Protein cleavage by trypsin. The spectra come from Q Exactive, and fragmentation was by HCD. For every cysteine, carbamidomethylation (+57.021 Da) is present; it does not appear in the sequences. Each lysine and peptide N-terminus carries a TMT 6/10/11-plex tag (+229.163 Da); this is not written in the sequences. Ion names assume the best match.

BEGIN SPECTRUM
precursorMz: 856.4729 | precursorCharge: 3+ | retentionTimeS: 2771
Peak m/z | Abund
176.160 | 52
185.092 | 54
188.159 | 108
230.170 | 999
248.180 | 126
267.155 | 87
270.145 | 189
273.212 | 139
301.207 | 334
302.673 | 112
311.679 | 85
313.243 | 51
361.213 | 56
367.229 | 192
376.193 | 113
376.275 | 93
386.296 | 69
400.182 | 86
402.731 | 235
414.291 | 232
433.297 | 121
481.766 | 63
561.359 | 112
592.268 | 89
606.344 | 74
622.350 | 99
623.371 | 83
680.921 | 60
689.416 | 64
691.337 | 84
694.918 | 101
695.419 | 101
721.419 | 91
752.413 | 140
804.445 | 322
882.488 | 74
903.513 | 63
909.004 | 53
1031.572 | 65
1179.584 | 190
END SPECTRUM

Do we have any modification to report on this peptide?
Yes, specifically oxidation to kynurenine on W14.

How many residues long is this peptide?
Number of residues: 16.

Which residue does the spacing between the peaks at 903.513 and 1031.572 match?
Gap 128.059: glutamine (Q), residue mass 128.059.

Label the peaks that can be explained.
230.170 (whole tag), 301.207 (b1+), 804.445 (b5+), 414.291 (b2+), 1179.584 (y8+), 752.413 (y4+), 273.212 (a1+), 433.297 (y2+), 561.359 (b3+), 695.419 (b8++ isotope), 694.918 (b8++), 376.275 (y1+), 623.371 (y3+), 882.488 (y11++), 606.344 (y3-NH3+), 386.296 (a2+), 1031.572 (b7+), 689.416 (b4+), 903.513 (b6+), 185.092 (PS internal)

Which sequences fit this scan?
ALFQDVQKPSQDEW(kyn)GK
P(correct): 0.90
Not ruled out: none close

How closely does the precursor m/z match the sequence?
With a calculated m/z of 856.4739, the error comes to -1.2 ppm.

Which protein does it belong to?
Ferritin light chain 1 (Ftl1, P29391), residues 77 to 92 (not unique: other genes encoding it, 6).

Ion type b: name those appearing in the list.
b1, b2, b3, b4, b5, b6, b7 and b8.

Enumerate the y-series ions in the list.
y1, y2, y3, y4, y8 and y11.